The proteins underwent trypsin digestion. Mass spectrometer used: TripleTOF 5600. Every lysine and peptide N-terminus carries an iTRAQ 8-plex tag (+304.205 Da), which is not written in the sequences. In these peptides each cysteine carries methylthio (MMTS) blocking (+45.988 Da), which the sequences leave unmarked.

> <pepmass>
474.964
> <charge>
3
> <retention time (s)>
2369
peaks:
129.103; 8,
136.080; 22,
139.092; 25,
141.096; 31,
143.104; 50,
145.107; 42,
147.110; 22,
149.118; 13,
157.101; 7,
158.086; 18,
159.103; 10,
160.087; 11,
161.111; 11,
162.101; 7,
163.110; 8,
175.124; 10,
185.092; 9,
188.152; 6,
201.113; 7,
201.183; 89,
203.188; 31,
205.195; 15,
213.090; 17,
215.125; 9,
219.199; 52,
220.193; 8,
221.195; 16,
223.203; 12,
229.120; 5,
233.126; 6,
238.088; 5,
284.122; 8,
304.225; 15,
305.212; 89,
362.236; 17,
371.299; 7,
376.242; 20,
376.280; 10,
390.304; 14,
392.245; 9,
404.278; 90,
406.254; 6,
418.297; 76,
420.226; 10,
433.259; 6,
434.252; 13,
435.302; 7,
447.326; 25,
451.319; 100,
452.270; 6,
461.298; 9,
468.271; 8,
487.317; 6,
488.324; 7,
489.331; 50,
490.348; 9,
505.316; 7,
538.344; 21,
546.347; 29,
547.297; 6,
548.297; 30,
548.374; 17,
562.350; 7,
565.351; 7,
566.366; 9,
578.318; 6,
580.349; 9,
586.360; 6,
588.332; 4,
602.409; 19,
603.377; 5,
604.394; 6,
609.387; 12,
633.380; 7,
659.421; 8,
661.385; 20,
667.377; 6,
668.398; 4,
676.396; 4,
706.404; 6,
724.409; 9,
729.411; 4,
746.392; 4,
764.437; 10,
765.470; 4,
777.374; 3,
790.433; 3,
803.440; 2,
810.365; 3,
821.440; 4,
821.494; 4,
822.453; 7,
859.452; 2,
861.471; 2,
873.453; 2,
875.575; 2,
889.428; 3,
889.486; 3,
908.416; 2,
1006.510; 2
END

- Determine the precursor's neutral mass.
  Take the m/z, subtract 1.00728, multiply what remains by 3, and you get 1421.870 Da.

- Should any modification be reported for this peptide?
  No, none to report.

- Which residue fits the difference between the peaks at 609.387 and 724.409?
  The match is aspartate (D): gap 115.022, residue mass 115.027.

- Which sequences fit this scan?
  IAIPDASK (99%)

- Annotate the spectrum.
    451.319 y1
  538.344 y2
  609.387 y3
  724.409 y4
  418.297 b1
  489.331 b2
  602.409 b3
  706.404 y4-H2O
  803.440 y5-H2O
  390.304 a1
  284.122 PDA internal
  305.212 intact tag

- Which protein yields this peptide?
  Dynactin subunit 3 (DCTN3, O75935), residues 76 to 83.

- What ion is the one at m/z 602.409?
  For m/z 602.409, the assignment is b3: the first 3 residues (IAI), charge 1+.